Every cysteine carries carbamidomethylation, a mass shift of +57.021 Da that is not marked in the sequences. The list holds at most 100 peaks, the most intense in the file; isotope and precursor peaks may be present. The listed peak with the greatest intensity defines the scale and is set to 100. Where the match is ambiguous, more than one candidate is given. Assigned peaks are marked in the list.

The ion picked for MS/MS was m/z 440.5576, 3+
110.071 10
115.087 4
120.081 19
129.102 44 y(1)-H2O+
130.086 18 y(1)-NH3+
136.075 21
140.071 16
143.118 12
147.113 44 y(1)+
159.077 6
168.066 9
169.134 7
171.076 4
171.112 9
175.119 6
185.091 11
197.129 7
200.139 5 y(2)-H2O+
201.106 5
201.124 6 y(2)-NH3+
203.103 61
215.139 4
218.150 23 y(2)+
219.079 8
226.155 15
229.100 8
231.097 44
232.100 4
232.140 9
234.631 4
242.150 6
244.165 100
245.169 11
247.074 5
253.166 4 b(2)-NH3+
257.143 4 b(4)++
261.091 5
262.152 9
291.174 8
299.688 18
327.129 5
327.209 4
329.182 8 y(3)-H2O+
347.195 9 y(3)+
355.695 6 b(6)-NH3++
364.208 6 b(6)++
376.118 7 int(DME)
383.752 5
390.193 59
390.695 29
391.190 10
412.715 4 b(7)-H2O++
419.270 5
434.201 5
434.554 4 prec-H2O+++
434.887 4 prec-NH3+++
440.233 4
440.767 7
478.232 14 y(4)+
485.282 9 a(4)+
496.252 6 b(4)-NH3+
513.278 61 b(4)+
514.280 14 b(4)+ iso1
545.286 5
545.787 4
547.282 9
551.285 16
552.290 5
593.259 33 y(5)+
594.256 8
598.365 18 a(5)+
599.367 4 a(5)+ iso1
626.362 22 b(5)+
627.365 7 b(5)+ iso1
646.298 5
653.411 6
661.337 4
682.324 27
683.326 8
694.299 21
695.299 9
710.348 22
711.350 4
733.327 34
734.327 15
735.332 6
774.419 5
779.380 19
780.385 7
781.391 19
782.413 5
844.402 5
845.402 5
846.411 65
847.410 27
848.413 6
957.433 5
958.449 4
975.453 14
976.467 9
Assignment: LRENLTDMEAK
Estimated confidence: 0.99
Mods: none; Molecular formula: C54H94N16O20S; Calculated monoisotopic mass: 1318.6551 Da; Mass error: -3.1 ppm; Intensity explained: 28%; Bonds covered: 7 of 10; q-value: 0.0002; Protein match: CAP-Gly domain-containing linker protein 1 (Clip1, Q922J3); Location: 851-861; Organism: Mus musculus; Precursor neutral mass: 1318.651 Da; Order not shown by the fragments: L1-N4

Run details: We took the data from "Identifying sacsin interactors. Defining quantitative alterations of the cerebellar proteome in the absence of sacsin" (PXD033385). The study covers Homo sapiens and Mus musculus. Sample conditions: strain: C57BL/6; material: cerebellum; genotype: wild type; extract: whole tissue lysate (8 M urea); method: Orbitrap Exploris 480. Peptides were generated by digestion with trypsin. Fragmentation by HCD.